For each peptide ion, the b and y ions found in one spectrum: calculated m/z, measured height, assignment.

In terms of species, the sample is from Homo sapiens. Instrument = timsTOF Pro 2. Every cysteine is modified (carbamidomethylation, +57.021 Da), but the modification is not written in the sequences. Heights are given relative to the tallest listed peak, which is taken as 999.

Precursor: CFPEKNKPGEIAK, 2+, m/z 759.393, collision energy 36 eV
1210.679|999 y11
1113.626|95 y10
904.435|761 b7
856.489|485 y8
742.446|304 y7
614.351|685 y6
308.106|552 b2

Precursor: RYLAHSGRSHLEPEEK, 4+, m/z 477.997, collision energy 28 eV
941.506|265 b8
704.366|290 b12(2+)
639.844|717 b11(2+)
634.815|730 y11(2+)
631.293|269 y5
583.302|717 b10(2+)
514.773|611 b9(2+)
504.293|440 b4
502.251|999 y4
471.257|580 b8(2+)
433.256|218 b3
321.180|440 b5(2+)

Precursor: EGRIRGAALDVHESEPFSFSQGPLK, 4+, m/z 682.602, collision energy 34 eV
1452.701|98 y13
1323.658|211 y12
1275.692|183 b12
1236.626|234 y11
1234.601|347 b23(2+)
1107.583|656 y10
1093.535|300 b20(2+)
1058.521|94 y20(2+)
1050.019|328 b19(2+)
1039.564|215 b10
1010.531|340 y9
994.492|258 y18(2+)
958.973|285 y17(2+)
932.969|269 b17(2+)
924.537|347 b9
863.462|195 y8
859.434|449 b16(2+)
844.918|199 y15(2+)
810.908|761 b15(2+)
776.430|355 y7
746.387|398 b14(2+)
702.871|386 b13(2+)
662.333|332 y12(2+)
638.349|492 b12(2+)
629.362|632 y6
569.820|999 b11(2+)
554.295|566 y10(2+)
542.330|437 y5
520.286|722 b10(2+)
456.257|250 b4
414.271|300 y4

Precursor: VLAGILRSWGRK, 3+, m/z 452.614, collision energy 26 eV
902.532|374 y7
633.347|639 y5
628.883|535 y11(2+)
572.341|999 y10(2+)
546.315|43 y4
536.822|734 y9(2+)
508.312|488 y8(2+)
451.770|616 y7(2+)

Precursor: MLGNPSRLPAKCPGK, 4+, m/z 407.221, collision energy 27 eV
870.487|355 y8
757.403|197 y7
691.372|342 y13(2+)
662.861|442 y12(2+)
660.350|315 y6
605.840|999 y11(2+)
583.329|337 b11(2+)
557.313|543 y10(2+)
461.218|600 y4
301.187|469 y3

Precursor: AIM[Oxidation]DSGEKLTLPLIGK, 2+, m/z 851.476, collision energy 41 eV
1555.840|266 b15
1498.819|324 b14
1385.734|707 b13
1175.598|863 b11
1062.514|175 b10
854.571|578 y8
720.287|58 b7
640.439|999 y6
527.355|967 y5
317.218|564 y3
204.134|772 y2

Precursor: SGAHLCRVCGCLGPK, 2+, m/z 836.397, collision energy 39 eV
1428.629|395 b13
1206.554|424 y10
1098.493|589 b10
791.354|611 y7
466.241|575 b5
414.271|647 y4
353.157|963 b4
301.187|999 y3

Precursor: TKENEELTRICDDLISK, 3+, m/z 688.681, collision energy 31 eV
1333.714|280 y11
1101.553|798 b9
959.465|359 b16(2+)
917.946|726 y15(2+)
915.949|639 b15(2+)
859.407|941 b14(2+)
853.425|999 y14(2+)
802.865|661 b13(2+)
796.403|834 y13(2+)
731.882|647 y12(2+)
731.321|338 b6
690.367|769 y6
667.361|532 y11(2+)
602.278|532 b5
575.340|367 y5
560.295|755 y9(2+)
551.280|905 b9(2+)
473.235|129 b4
460.313|568 y4
359.193|934 b3
230.150|589 b2